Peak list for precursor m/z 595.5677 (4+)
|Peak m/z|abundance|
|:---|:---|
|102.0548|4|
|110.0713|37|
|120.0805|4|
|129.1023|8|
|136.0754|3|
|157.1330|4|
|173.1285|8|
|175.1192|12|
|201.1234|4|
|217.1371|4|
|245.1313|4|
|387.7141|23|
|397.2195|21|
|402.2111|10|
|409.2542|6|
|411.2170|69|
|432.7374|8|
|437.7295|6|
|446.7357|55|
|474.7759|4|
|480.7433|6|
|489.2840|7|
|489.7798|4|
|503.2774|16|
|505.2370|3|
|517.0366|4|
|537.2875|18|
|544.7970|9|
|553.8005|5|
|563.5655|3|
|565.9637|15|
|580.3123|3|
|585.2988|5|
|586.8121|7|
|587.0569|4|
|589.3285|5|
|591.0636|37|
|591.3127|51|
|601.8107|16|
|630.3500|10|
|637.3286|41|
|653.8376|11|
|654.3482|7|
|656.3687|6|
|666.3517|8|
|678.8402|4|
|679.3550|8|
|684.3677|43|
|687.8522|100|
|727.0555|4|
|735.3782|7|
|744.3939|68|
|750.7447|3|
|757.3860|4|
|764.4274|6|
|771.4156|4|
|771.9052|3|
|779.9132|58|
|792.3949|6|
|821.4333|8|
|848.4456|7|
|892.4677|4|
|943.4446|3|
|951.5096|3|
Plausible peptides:
1) EADRIVHALTAELGELRNSER | confident
Modified residues: none | Monoisotopic mass: 2378.2302 Da | Mass error: +4.8 ppm | Share of listed intensity explained: 81% | Cleavages seen: 13 of 20 | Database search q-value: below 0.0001 | Source protein: Prepilin-type N-terminal cleavage/methylation domain-containing protein (Amuc_1524, B2ULF8) | Measured neutral mass: 2378.242 Da
Annotated peaks: y12(2+) (687.8522), b7(2+) (411.2170), y13(2+) (744.3939), y14(2+) (779.9132), b8(2+) (446.7357), prec-17(4+) (591.3127), b6 (684.3677), y11(2+) (637.3286), imm H (110.0713), prec-18(4+) (591.0636), y6(2+) (387.7141), y9(2+) (537.2875), y10(2+) (601.8107), b9(2+) (503.2774), y15(3+) (565.9637), y1 (175.1192), b12(2+) (653.8376), b7-18(2+) (402.2111), b10-18(2+) (544.7970), b7 (821.4333), b6-18 (666.3517), y15(2+) (848.4456), b8-18(2+) (437.7295), a6 (656.3687), y8(2+) (480.7433), b5 (585.2988), b10(2+) (553.8005), y12-18(2+) (678.8402), b8 (892.4677), y19(3+) (727.0555), a1 (102.0548), y4 (505.2370), b11-18(2+) (580.3123)

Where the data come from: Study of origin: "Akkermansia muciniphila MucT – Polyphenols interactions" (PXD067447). Species sampled: Akkermansia muciniphila ATCC BAA-835. Experimental condition: strain: MucT (ATCC BAA-835); material: cells; medium: basal medium; treatment: vehicle control; time: 12 h. Proteolysis: trypsin. Acquired on Orbitrap Exploris 480 with HCD.